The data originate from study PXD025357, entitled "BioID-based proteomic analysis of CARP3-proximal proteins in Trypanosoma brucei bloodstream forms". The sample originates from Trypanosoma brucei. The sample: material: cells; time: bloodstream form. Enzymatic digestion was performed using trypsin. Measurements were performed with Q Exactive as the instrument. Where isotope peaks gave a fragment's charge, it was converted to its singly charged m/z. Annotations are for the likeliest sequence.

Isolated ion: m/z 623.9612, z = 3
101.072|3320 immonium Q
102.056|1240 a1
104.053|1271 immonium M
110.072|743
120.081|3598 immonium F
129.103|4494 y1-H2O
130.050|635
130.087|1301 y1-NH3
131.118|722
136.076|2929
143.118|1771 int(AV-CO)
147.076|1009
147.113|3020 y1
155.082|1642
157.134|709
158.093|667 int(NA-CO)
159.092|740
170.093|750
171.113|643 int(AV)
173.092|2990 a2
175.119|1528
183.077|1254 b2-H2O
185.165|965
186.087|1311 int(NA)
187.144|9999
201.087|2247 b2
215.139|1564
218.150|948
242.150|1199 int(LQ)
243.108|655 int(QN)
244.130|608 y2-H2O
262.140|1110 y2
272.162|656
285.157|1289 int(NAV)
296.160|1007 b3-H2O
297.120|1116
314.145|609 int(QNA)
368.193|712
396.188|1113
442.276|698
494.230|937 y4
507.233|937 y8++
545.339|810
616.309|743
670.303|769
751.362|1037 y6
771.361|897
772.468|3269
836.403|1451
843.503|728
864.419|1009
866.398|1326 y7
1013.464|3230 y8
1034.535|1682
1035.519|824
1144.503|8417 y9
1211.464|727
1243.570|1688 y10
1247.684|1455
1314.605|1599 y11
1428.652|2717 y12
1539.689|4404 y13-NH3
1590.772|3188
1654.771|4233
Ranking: {"EALQNAVMFDKETMDK": "99%"}
PTMs: none; Chemical formula: C79H128N20O28S2; Theoretical neutral mass: 1868.8648 Da; Mass error: -1.6 ppm; Matched intensity: 55%; Cleavages seen: 11 of 15; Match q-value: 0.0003; From protein: 40S ribosomal protein S25 (Tb03.1J15.510, Q57XX0); Location: 40-55; Order not fixed by the main ion series: E1-A2, L3-Q4, K11-E12, T13-M14